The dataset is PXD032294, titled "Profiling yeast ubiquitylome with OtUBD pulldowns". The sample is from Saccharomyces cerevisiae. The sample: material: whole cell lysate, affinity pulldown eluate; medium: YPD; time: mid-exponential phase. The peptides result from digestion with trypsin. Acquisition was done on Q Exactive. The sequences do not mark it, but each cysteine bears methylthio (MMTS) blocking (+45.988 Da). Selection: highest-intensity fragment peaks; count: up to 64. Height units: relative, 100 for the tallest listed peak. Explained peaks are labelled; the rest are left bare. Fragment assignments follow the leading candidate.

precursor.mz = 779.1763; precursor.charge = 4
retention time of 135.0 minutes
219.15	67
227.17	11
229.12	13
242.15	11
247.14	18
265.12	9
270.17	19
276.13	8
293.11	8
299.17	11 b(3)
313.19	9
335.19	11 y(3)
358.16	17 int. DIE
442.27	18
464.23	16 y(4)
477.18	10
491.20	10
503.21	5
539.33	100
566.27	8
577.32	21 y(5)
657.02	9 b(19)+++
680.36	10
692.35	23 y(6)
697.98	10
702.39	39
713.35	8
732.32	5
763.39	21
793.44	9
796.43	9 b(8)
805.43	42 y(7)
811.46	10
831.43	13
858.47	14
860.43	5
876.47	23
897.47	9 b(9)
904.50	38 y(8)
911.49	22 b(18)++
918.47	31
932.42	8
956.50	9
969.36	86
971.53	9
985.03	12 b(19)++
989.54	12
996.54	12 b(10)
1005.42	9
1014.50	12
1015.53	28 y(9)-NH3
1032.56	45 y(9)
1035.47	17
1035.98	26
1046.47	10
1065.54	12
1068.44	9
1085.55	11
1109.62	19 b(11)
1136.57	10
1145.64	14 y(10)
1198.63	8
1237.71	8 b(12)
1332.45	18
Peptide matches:
- GLQKPNSATVLKPASQSNFIQVLDIETSK (secure)
Formula: C137H229N37O45; Theoretical neutral mass: 3112.6768 Da; Precursor mass error: -0.2 ppm; Bond coverage: 15 of 28; From protein: Protein KTI12 (KTI12, P34253); Precursor neutral mass: 3112.676 Da